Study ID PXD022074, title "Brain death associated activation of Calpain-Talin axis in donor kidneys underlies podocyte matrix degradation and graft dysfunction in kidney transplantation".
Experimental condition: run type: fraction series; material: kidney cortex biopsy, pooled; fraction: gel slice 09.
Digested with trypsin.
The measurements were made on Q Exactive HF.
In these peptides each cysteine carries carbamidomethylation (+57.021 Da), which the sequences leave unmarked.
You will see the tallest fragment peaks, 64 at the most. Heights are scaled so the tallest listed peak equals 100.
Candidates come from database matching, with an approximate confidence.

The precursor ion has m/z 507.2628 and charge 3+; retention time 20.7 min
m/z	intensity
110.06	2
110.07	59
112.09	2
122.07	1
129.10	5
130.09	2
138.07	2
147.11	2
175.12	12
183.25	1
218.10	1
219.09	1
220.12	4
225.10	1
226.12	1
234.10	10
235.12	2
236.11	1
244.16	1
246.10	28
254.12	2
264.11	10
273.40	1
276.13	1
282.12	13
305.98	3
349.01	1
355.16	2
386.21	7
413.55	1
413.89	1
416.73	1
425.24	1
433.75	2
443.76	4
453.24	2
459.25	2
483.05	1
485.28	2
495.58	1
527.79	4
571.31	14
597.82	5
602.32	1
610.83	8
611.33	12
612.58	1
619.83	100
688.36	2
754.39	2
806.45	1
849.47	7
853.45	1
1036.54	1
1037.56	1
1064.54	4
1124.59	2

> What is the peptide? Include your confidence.
GSHPSSTPQRVPNR
Confidence: 99%
Alternatives: nothing close

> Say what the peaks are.
imm(H): 110.07
imm(R-NH3): 112.09
y1: 175.12
SH internal: 225.10
PQ internal: 226.12
HP internal: 235.12
b3-H2O: 264.11
b3: 282.12
y3: 386.21
y7-NH3 2+: 425.24
y7 2+: 433.75
y12 3+: 459.25
y4: 485.28
y9 2+: 527.79
y10 2+: 571.31
y11-H2O 2+: 610.83
y11-NH3 2+: 611.33
y11 2+: 619.83
y12 2+: 688.36
y7-NH3: 849.47
y9-NH3: 1037.56
y10-NH3: 1124.59